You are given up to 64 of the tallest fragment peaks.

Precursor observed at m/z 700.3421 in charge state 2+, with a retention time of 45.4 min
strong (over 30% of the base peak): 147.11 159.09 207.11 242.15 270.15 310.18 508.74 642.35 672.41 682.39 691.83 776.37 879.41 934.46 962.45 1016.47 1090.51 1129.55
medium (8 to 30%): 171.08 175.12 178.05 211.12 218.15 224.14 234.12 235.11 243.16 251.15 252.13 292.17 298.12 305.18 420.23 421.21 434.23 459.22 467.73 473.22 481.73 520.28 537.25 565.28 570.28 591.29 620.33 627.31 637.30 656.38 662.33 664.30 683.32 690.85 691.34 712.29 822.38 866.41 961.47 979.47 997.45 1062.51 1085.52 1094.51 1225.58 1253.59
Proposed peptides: {"ARYEAANWQYK": "99%"}
PTMs: none; Calculated monoisotopic mass: 1398.6680 Da; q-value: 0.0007; Protein's organism: Bombyx mori; Residues the ladder does not order: A1-A5
Fragment matches: {"y_1": 147.11, "y_2": 310.18, "b_5": 591.29, "b_6": 662.33, "b_7": 776.37, "b_8": 962.45, "b_8++": 481.73, "b_9": 1090.51, "y_2-H2O": 292.17, "y_3-H2O": 420.23, "y_3-NH3": 421.21, "b_2-NH3": 211.12, "b_8-NH3++": 473.22, "b_9-NH3++": 537.25, "a_8": 934.46, "a_9": 1062.51, "precursor-H2O++": 691.34, "precursor-NH3++": 691.83, "immonium W": 159.09}

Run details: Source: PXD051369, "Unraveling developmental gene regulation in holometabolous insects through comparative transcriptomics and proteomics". The biological material was derived from Bombyx mori. The sample: material: whole animal; time: pupa, day 3 post-pupation; stage: pupa. Protein cleavage by trypsin. Mass spectrometer: Orbitrap Exploris 480. Fragmentation method: HCD.